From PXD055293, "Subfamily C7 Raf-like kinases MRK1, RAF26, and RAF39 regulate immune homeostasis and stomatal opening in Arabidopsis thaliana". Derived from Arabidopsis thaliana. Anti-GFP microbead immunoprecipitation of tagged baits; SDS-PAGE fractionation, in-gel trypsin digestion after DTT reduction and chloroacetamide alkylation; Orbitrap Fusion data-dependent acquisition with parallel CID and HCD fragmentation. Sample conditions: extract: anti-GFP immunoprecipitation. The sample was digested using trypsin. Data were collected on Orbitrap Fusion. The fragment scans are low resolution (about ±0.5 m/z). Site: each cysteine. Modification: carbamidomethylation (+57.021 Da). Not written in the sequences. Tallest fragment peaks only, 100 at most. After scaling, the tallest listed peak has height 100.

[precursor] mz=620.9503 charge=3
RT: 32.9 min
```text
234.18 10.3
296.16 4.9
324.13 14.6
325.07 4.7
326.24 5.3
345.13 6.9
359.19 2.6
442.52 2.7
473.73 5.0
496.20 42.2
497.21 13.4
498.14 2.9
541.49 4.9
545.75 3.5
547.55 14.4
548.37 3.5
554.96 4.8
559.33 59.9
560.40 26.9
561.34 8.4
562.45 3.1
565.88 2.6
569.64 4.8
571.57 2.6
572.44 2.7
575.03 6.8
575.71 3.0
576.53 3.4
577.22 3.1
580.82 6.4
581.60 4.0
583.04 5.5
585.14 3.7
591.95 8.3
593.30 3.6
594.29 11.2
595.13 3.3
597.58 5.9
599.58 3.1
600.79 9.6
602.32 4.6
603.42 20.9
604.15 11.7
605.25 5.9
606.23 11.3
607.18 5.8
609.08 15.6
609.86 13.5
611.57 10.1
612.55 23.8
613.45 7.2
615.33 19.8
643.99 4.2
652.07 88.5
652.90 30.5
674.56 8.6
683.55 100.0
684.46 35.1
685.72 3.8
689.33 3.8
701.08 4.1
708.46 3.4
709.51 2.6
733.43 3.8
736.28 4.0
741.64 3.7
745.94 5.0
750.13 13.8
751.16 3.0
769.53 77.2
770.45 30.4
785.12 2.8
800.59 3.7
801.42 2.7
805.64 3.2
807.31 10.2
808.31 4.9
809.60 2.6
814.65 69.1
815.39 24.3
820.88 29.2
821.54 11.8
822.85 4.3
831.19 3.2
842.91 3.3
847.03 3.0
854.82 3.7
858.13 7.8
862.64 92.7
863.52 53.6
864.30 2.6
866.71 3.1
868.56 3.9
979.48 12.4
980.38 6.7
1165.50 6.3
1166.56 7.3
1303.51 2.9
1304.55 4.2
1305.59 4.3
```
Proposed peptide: HWGDERFCVDPVESK
Match probability: 99%
Elemental formula: C81H117N23O26S; Share of listed intensity explained: 51%; Bond coverage: 7 of 14; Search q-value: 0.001; Protein: MACPF domain-containing protein NSL1 (NSL1, Q9SGN6); Residues: 213-227; Protein's organism: Arabidopsis thaliana; Observed mass: 1859.829 Da; Stretches of unproven order: G3-D4, E5-V9, P11-V12, S14-K15
Marked peaks: 234.18 -> y2, 296.16 -> a2, 324.13 -> b2, 345.13 -> y3-18, 496.20 -> b4, 497.21 -> b4 M+1, 559.33 -> y5, 560.40 -> y5 M+1, 594.29 -> b9^2, 615.33 -> prec-18^3, 652.07 -> b10^2, 674.56 -> y6 or y11-18^2, 683.55 -> y11^2, 750.13 -> b12^2, 769.53 -> y13^2, 814.65 -> b13^2, 862.64 -> y14^2